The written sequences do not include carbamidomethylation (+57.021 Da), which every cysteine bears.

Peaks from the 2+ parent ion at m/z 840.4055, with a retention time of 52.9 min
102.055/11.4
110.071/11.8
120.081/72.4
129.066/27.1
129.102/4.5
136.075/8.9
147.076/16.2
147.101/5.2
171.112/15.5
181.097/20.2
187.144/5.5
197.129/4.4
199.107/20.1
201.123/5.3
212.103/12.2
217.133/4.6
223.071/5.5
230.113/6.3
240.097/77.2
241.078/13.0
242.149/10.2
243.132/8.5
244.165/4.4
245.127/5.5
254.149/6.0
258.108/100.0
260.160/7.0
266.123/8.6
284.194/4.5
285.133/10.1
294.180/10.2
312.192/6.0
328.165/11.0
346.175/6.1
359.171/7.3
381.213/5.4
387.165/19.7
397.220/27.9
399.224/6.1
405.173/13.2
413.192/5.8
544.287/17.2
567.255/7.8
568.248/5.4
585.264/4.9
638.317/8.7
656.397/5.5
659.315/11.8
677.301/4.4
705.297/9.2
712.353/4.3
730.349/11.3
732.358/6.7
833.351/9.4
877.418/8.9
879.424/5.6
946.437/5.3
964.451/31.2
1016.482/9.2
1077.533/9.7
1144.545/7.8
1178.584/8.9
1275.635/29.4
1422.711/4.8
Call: EQFPTISFADFHQL (0.99)
Precursor error: -1.6 ppm; Share of listed intensity explained: 78%; Measured neutral mass: 1678.796 Da; Specificity: one end was not made by the enzyme; Order not shown by the fragments: E1-Q2, Q13-L14
Ion assignments: b2 258.108; b2-H2O 240.097; Imm-F 120.081; y8 964.451; y11 1275.635; y3 397.220; int(PT-H2O) 181.097; int(PT) 199.107; b3-H2O 387.165; y4 544.287; int(PT-CO) 171.112; b3 405.173; b2-NH3 241.078; y5 659.315; Imm-H 110.071; a1 102.055; y6 730.349; int(FPT-H2O) 328.165; y2-H2O 242.149; int(PTI-H2O) 294.180; int(FH) 285.133; y9 1077.533; y7 877.418; y10 1178.584; y11++ 638.317; int(HQ) 266.123; y2-NH3 243.132; y2 260.160; a2 230.113; int(PTIS) 399.224; int(FPT) 346.175; int(PTI) 312.192; int(FHQ) 413.192; int(FP) 245.127; int(IS) 201.123; y8-H2O 946.437; b5-H2O 585.264; y12 1422.711; int(FP-CO) 217.133

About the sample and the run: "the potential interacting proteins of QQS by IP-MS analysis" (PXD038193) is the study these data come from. The sample derives from Arabidopsis thaliana. For digestion, trypsin was used. MS/MS on LTQ, fragmentation by HCD.